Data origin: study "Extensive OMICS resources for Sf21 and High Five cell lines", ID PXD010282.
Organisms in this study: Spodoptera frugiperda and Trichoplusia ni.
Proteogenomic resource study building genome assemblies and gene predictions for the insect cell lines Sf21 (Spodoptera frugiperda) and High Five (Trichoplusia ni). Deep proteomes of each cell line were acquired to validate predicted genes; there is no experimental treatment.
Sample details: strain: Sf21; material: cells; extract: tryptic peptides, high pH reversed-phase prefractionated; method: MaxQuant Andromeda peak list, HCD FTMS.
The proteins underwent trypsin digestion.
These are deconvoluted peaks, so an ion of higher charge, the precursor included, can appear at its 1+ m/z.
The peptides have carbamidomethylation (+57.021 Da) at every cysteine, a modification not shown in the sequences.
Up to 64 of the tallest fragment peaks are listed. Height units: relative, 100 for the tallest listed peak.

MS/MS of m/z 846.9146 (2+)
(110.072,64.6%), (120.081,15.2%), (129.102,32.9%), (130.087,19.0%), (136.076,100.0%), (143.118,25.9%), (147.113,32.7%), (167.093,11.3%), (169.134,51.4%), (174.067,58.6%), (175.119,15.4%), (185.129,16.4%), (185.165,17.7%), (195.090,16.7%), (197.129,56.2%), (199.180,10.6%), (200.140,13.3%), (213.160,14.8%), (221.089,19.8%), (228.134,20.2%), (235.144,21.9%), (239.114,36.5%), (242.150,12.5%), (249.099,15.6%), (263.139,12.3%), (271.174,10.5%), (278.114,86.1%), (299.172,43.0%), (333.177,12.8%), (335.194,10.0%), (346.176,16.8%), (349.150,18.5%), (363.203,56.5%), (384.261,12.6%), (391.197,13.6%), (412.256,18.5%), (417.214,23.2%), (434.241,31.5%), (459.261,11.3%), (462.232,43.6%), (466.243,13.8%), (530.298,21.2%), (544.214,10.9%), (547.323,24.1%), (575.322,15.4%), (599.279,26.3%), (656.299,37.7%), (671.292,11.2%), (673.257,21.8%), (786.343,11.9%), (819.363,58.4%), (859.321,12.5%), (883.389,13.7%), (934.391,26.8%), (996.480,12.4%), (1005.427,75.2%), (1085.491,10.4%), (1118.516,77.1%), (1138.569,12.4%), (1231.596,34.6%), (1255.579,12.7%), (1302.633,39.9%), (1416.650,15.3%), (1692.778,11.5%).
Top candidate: YGGIALIADYGHEGEK
How sure: 99%
Mods: none | Formula: C76H113N19O25 | Calculated mass: 1691.8155 Da | Explained intensity: 57% | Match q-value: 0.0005 | Observed mass: 1691.815 Da | Order taken from the database: Y1-G2, H12-E13, G14-E15
Peak identities: immonium H = 110.07, y1-H2O = 129.10, y1-NH3 = 130.09, immonium Y = 136.08, y1 = 147.11, int IA = 185.13, b2 = 221.09, int GGI = 228.13, int GIA = 242.15, b3 = 278.11, int GGIA = 299.17, y3 = 333.18, a4 = 363.20, b4 = 391.20, a5 = 434.24, b5 = 462.23, a6 = 547.32, b6 = 575.32, y5 = 599.28, y6 = 656.30, y7 = 819.36, y8 = 934.39, y9 = 1005.43, y10 = 1118.52, y12 = 1302.63